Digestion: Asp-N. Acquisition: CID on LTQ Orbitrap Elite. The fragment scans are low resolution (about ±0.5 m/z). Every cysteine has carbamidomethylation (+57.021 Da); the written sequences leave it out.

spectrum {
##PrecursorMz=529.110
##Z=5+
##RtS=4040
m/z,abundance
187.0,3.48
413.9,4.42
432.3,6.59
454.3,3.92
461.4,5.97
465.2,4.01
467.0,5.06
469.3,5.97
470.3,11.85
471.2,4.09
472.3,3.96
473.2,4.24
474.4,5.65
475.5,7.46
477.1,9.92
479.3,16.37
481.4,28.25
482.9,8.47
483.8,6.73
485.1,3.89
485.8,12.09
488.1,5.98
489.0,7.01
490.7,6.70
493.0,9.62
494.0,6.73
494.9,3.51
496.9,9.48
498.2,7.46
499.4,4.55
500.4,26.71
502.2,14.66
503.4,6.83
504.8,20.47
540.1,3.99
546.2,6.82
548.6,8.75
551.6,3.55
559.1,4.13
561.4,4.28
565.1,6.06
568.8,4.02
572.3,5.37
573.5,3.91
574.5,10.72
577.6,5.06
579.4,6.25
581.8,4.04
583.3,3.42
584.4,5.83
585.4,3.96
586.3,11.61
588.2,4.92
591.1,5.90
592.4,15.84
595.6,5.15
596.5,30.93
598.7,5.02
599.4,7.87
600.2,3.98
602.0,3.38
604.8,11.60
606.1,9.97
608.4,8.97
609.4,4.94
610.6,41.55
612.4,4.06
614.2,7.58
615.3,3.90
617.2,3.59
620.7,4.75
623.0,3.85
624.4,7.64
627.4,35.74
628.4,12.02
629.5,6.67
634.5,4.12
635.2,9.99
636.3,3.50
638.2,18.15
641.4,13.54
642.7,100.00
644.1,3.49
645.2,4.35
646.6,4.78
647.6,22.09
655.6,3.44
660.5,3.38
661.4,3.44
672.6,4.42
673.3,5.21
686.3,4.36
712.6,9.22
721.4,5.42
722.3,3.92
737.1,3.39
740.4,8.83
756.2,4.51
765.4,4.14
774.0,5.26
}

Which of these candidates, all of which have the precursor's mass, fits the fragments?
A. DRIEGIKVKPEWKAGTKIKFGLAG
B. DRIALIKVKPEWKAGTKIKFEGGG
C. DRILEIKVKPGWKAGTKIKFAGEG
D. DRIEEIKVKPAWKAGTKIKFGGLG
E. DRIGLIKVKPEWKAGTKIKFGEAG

Option C. Count the b and y ions that match: 8 for A, 4 for B, 20 for C, 7 for D and 11 for E.

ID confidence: high
What each peak is: 470.3 a4 | 498.2 b4 | 548.6 b9²⁺ | 608.4 y6 | 627.4 b5 | 628.4 b5 13C | 641.4 b17³⁺ | 721.4 y7 | 740.4 b6